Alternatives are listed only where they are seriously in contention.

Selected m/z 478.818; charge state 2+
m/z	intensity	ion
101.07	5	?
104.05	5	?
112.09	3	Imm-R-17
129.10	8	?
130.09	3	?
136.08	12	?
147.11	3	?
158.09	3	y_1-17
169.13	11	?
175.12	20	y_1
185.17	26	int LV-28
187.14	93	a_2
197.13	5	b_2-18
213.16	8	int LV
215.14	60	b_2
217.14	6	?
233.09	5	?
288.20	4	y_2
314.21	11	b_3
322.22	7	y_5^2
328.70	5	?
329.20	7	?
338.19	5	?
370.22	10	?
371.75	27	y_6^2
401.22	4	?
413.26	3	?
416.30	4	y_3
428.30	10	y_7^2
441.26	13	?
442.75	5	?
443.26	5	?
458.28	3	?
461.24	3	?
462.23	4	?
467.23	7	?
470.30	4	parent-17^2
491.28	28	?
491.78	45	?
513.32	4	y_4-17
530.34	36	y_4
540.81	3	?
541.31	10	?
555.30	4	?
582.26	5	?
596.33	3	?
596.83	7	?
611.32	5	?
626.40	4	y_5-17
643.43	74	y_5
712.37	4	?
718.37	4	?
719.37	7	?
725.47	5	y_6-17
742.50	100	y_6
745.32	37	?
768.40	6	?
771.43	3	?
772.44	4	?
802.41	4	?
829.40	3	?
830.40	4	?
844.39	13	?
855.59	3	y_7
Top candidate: TLVLNKLR 99%
PTMs: none
Molecular formula: C43H81N13O11
Share of listed intensity explained: 61%
Cleavages seen: 7 of 7
Observed mass: 955.621 Da
Order taken from the database: none

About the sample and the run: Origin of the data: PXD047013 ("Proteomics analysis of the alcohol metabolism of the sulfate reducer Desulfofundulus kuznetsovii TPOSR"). Organism: Desulfofundulus sp. TPOSR. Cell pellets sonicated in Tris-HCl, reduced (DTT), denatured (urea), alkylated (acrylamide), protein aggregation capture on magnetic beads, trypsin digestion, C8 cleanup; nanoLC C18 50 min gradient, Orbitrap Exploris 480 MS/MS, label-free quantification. Experimental condition: strain: TPOSR (DSM 110707); genome: GCF_011393055.1; material: cells; treatment: lactate (20 mM) as electron donor; time: mid-exponential phase. Digested with trypsin. The fragmentation method was HCD, and the measurements were made on Orbitrap Exploris 480.